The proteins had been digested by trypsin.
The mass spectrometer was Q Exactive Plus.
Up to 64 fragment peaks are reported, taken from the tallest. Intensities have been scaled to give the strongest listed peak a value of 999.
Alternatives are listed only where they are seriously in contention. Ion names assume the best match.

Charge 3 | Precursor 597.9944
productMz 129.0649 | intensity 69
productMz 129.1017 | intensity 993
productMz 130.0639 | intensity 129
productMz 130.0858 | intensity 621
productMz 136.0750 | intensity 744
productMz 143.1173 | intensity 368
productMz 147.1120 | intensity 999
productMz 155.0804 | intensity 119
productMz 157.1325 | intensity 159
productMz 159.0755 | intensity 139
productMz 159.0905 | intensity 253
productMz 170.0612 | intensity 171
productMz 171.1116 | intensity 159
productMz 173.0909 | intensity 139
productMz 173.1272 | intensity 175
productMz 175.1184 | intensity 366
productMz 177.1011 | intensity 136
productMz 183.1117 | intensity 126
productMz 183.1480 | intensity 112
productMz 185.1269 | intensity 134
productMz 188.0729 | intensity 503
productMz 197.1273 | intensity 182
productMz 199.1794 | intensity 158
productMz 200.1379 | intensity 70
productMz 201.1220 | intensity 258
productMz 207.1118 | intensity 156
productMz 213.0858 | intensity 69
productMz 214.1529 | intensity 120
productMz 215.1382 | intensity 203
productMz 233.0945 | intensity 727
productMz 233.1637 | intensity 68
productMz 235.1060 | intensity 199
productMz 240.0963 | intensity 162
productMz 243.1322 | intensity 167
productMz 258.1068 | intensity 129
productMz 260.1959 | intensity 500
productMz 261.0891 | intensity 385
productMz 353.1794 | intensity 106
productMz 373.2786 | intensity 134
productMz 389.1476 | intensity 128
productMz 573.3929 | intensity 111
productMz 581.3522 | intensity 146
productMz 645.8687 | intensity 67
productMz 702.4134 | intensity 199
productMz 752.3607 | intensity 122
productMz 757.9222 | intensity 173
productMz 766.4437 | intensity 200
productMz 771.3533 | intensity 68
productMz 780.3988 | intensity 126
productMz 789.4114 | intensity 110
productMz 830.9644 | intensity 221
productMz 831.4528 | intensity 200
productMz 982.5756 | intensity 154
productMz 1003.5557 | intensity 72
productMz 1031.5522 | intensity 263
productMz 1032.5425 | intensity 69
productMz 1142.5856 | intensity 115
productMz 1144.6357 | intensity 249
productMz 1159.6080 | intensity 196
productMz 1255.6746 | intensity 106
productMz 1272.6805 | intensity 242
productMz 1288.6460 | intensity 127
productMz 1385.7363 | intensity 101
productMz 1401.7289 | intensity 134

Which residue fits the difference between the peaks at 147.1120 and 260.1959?
The spacing comes out at 113.0839. That corresponds to leucine or isoleucine (L/I), residue mass 113.0841.

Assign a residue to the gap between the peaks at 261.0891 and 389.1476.
The gap is 128.0585, which matches glutamine (Q), residue mass 128.0586.

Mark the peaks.
147.11,y1
260.20,y2
373.28,y3
573.39,y5
581.35,y10^2
645.87,y11^2
702.41,y12^2
766.44,y13^2
830.96,y14^2
261.09,b2
389.15,b3
129.10,y1-H2O
130.09,y1-NH3
757.92,y13-NH3^2
233.09,a2

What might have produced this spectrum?
1. MEQLELFRGDTVLIK | very strong

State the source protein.
Cell division cycle protein 48 (hCdc48, B5Y3R0), residues 44 to 58.

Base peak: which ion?
Peak m/z 147.1120 -> y1: the last residue (K), charge 1+.

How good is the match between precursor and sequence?
The calculated m/z comes out at 597.9940, for an error of +0.7 ppm.